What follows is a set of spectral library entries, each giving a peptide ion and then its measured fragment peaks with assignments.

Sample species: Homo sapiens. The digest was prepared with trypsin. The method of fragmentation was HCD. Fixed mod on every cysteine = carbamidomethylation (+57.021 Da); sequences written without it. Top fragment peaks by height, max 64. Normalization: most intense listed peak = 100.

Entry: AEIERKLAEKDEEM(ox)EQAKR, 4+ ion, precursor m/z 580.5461
129.102 59
155.082 36
173.092 85 a2
175.119 55 y1
201.087 77 b2
240.134 16
307.173 16 y5-H2O²⁺
357.698 12
363.698 48
374.251 50 y3
393.193 11
420.751 24 b7²⁺
434.692 11
487.605 14
502.309 51 y4
514.527 15
514.778 19
518.741 14 y8²⁺
529.245 15
530.528 23 y17⁴⁺
542.276 16
542.312 13
542.532 15
564.548 23 p-CH4SO⁴⁺
564.799 49 p-CH4SO⁴⁺+i
570.020 23
575.603 20
576.254 24 y9²⁺
584.837 19 b10²⁺
596.214 15
597.828 18
608.307 18
616.345 11
618.795 11
620.649 15
631.351 50 y5
640.303 21 y10²⁺
645.943 16
648.341 35
651.663 11
669.674 33
671.857 15
672.825 16
680.026 26
685.702 52
701.365 17
703.861 11
707.035 34 y17³⁺
707.365 100
714.393 19 y6-CH4SO
715.395 19
723.380 16
726.388 59
727.408 46 b6
728.720 19
729.049 28
744.047 19
744.371 20
750.048 31 y18³⁺
778.392 20 y6
840.498 23 b7
971.622 11
972.478 18 y8-CH4SO
1764.877 11
Estimated probability: 0.99

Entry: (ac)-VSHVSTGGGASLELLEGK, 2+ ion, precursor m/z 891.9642
110.071 23 imm H
114.434 6
135.671 6
136.112 8
156.218 7
166.024 8
172.402 8
204.135 16 y2
214.118 6
214.139 6
231.894 7
237.137 8 internal HV
245.497 6
271.223 12
300.838 7
333.179 15 y3
348.165 45 b3-H2O
362.879 8
366.176 44 b3
379.450 7
446.263 11 y4
465.247 23 b4
473.150 7
526.233 7
546.921 7
553.248 7
559.348 12 y5
604.255 7
695.860 8
792.356 12
1073.594 15 y11
1127.034 7
1130.612 20 y12
1224.590 13 b13
1231.648 28 y13
1318.680 100 y14
1337.690 16 b14
1342.467 9
1417.748 32 y15
1450.741 8 b15
1476.044 13
1506.161 8
1522.755 9
1554.839 15 y16
1579.835 12
Estimated probability: 0.99

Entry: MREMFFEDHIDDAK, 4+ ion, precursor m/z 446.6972
110.071 10 imm H
120.080 100 imm F
129.102 24 y1-H2O
130.086 10 y1-NH3
147.112 15 y1
155.117 1
186.091 3
200.138 7 y2-H2O
201.123 4 y2-NH3
212.116 1
218.149 35 y2
223.153 1 internal HI-CO
225.097 2 internal DH-CO
249.122 6 internal FE-CO
251.149 2 internal HI
253.091 6 internal DH
267.148 5
271.121 10 b2-NH3
277.116 3 internal FE
288.147 9 b2
333.174 4 y3
342.015 2
348.163 2
360.028 3
361.026 3
364.122 6 internal EDH-H2O
366.174 3 internal DHI
382.132 3 internal EDH
389.195 8 a3
400.162 2 b3-NH3
417.189 27 b3
460.231 4
477.205 2 b7-H2O²⁺
481.202 6 internal DHID
501.208 2
502.217 2
519.237 1
520.236 9 a4
522.231 2
529.201 2 internal FEDH
548.229 15 b4
550.228 3
561.285 4 y5
592.233 2
596.225 3
642.283 1
667.304 5 a5
695.296 6 b5
698.344 3 y6
707.259 4
725.269 2
813.367 2 y7
814.367 2 y7+i
872.336 4
943.386 2
955.394 1
Estimated probability: 0.99